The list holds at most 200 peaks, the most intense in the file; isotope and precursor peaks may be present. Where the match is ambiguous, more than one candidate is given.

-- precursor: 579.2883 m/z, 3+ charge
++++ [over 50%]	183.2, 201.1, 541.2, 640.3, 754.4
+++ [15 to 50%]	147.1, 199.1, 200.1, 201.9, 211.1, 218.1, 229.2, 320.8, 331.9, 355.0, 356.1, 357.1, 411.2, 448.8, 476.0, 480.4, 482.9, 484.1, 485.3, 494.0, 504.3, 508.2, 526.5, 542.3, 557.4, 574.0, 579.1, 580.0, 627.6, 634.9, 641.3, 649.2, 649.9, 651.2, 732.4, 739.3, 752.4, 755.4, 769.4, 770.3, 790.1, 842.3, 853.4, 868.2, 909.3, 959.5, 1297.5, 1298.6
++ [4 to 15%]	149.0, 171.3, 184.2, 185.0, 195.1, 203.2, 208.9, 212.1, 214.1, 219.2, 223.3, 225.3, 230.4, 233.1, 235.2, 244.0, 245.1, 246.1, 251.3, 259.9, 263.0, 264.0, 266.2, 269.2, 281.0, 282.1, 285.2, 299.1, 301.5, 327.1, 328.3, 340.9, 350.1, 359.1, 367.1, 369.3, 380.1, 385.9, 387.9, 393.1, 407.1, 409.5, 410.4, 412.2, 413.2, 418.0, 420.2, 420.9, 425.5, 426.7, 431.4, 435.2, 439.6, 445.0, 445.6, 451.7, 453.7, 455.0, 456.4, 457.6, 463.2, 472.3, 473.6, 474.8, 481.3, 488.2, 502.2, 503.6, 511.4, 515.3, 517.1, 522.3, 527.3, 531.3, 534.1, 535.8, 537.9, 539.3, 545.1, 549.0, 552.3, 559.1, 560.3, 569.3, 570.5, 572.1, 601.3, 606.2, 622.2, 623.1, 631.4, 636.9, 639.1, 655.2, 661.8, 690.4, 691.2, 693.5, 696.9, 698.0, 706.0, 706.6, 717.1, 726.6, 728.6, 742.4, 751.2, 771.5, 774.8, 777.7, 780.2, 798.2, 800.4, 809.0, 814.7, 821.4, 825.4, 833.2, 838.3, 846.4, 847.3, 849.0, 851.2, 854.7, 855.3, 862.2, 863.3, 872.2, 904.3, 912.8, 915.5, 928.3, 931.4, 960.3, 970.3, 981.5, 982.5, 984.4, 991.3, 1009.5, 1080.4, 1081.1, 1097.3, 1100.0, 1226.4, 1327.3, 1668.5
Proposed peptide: EVPLAEDENVVGEHAK
Conf.: 0.99
Close rivals: none close
Elemental formula: C74H118N20O28; Theoretical neutral mass: 1734.8424 Da; Precursor error: +0.4 ppm; Explained intensity: 29%; Cleavages seen: 12 of 15; From protein: Phosphoglycerate kinase (pgk, D6GSK8); Protein's organism: Filifactor alocis; Measured neutral mass: 1734.843 Da; Residues whose order the peaks leave open: E1-V2, A5-D7
Peak annotations:
147.1  y1
218.1  y2
355.0  y3
484.1  y4
541.2  y5
640.3  y6
739.3  y7
853.4  y8
982.5  y9
1297.5  y12
649.2  y12(2+)
706.0  y13(2+)
754.4  y14(2+)
229.2  b2
200.1  y2-H2O
211.1  b2-H2O
201.1  a2
411.2  a4
356.1  y3+i
542.3  y5+i
641.3  y6+i
1298.6  y12+i

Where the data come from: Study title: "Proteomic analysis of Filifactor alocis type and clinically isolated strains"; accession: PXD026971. Biological source: Filifactor alocis. Digestion: trypsin. Measured on Orbitrap Fusion (HCD). Low-resolution MS/MS; allow 0.5 m/z on fragment masses.